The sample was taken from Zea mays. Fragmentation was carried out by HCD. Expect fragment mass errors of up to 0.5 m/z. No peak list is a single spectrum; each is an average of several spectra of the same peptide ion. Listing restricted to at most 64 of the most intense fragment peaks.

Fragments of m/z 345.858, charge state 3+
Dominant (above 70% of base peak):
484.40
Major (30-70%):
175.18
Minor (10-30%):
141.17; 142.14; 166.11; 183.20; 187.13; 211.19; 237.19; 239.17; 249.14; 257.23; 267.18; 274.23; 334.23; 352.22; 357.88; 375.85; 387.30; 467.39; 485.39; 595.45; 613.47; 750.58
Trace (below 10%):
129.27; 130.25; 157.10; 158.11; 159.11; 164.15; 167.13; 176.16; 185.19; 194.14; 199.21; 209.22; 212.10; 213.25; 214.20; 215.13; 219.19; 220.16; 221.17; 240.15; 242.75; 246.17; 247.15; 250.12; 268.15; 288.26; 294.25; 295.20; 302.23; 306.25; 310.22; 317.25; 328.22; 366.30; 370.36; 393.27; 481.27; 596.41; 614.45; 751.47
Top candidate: ADVHEPLVR
How sure: high, 99%
Molecular formula: C45H74N14O14
Calculated monoisotopic mass: 1034.5509 Da
Matched intensity: 49%
Order taken from the database: A1-D2
Assigned peaks:
mz,ion
158.11,y1-NH3
175.18,y1
187.13,b2
242.75,y4^2+
257.23,y2-NH3
274.23,y2
375.85,y6^2+
387.30,y3
467.39,y4-NH3
484.40,y4
485.39,y4 13C
595.45,y5-H2O
613.47,y5
614.45,y5 13C
750.58,y6
751.47,y6 13C